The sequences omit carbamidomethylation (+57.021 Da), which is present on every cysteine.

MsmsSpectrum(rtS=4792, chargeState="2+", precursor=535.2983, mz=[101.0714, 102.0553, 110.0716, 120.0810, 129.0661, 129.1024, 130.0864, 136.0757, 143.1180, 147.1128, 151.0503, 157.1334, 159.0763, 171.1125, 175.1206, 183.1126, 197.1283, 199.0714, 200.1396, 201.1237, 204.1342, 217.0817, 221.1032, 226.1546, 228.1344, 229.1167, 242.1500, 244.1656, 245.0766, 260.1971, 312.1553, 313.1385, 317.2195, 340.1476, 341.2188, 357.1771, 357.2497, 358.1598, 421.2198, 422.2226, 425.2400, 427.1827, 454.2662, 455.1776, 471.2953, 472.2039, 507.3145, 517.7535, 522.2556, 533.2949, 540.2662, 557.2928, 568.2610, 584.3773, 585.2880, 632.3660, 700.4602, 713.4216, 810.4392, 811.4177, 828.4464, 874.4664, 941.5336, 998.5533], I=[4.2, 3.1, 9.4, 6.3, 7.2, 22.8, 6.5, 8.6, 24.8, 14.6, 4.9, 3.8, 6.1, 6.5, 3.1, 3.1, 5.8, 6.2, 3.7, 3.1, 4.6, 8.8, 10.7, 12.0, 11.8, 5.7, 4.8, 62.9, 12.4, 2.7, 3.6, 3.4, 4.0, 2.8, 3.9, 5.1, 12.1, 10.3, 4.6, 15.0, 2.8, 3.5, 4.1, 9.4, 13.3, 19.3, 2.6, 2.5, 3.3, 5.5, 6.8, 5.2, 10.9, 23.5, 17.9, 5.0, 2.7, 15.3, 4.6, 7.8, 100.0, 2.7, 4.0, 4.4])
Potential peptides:
- AGLN(+0.98)EINLPK | very high, 99%
Modified residues: deamidation on N4; Chemical formula: C47H80N12O16; Calculated monoisotopic mass: 1068.5815 Da; Intensity explained: 70%; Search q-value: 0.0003; Taxon: Helicobacter cinaedi
Identified fragments: y1 +K at 147.1128; y2 +P at 244.1656; y3 +L at 357.2497; y4 +N at 471.2953; y5 +I at 584.3773; y6 +E at 713.4216; y7 +N(+0.98) at 828.4464; y8 +L at 941.5336; y9 +G at 998.5533; b2 +AG at 129.0661; b3 +L at 242.1500; b4 +N(+0.98) at 357.1771; y1-H2O at 129.1024; y1-NH3 at 130.0864; y2-H2O at 226.1546; y4-NH3 at 454.2662; y7-H2O at 810.4392; y7-NH3 at 811.4177; b4-NH3 at 340.1476; a2 at 101.0714; internal GL-CO at 143.1180; internal GL at 171.1125; internal IN-CO at 200.1396; internal LN(+0.98)-CO at 201.1237; internal N(+0.98)E-CO at 217.0817; internal IN at 228.1344; internal LN(+0.98) at 229.1167; internal N(+0.98)E at 245.0766; internal INL at 341.2188; internal LN(+0.98)E at 358.1598; internal N(+0.98)EIN at 472.2039; E immonium at 102.0553

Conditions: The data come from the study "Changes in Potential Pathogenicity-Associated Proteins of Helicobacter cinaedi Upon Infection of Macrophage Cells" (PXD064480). This sample is of Helicobacter cinaedi CCUG 18818 = ATCC BAA-847 origin. Recorded for this sample: strain: ATCC BAA-847. Cleavage enzyme: trypsin. Spectrometer: Q Exactive HF.